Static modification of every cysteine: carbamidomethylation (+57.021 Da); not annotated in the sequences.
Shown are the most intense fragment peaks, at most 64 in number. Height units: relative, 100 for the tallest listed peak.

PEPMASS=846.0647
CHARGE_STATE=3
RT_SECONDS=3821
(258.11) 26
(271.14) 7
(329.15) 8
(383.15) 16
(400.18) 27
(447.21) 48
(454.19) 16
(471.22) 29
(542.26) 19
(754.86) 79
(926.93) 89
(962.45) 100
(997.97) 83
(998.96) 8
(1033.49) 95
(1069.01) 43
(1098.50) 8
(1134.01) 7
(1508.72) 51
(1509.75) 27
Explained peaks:
mz,ion
962.45,y18^2+
1033.49,y20^2+
926.93,y17^2+
997.97,y19^2+
754.86,y14^2+
1508.72,y14
447.21,y4
1069.01,y21^2+
471.22,b5
400.18,b4
258.11,internal-QE
542.26,b6
383.15,b4-NH3
454.19,b5-NH3
329.15,internal-AQE
1098.50,y10
271.14,b3
Leading candidate: AAQEAAAASQEPALEAADEHKPHHG (prob. 0.90)
Elemental formula: C106H162N34O39
Calculated monoisotopic mass: 2535.1738 Da
Precursor error: -0.6 ppm
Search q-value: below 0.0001
Organism: Pseudomonas putida
Residues whose order the peaks leave open: A1-Q3, S9-E11, P12-E15, A16-K21, P22-G25

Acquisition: Biological source: Pseudomonas putida KT2440. Enzyme: trypsin. For these measurements the instrument was LTQ Orbitrap XL.